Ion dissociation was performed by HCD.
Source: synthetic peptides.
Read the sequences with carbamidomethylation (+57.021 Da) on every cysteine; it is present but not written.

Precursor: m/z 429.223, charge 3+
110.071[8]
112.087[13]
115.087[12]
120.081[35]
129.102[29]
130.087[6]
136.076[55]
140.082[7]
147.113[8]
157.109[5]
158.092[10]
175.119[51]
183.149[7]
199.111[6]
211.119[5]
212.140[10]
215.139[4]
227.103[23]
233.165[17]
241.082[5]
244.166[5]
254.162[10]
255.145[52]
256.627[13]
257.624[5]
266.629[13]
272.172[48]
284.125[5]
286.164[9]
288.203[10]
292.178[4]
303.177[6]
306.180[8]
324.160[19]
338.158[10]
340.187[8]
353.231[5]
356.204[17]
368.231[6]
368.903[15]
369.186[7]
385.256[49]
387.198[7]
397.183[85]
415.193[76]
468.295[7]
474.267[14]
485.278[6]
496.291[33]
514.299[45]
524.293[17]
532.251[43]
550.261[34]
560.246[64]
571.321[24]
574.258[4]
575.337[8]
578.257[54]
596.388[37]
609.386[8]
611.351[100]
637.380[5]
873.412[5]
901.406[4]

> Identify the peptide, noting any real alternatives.
EERYPPELPR [0.99]

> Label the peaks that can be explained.
175.119 y1; 272.172 y2; 385.256 y3; 514.299 y4; 611.351 y5; 306.180 y5(2+); 415.193 b3; 578.257 b4; 338.158 b5(2+); 901.406 b7; 157.109 y1-H2O; 158.092 y1-NH3; 254.162 y2-H2O; 255.145 y2-NH3; 368.231 y3-NH3; 496.291 y4-H2O; 241.082 b2-H2O; 397.183 b3-H2O; 560.246 b4-H2O; 387.198 a3; 550.261 a4; 873.412 a7; 227.103 internal PE; 340.187 internal PEL; 112.087 immonium R-NH3; 136.076 immonium Y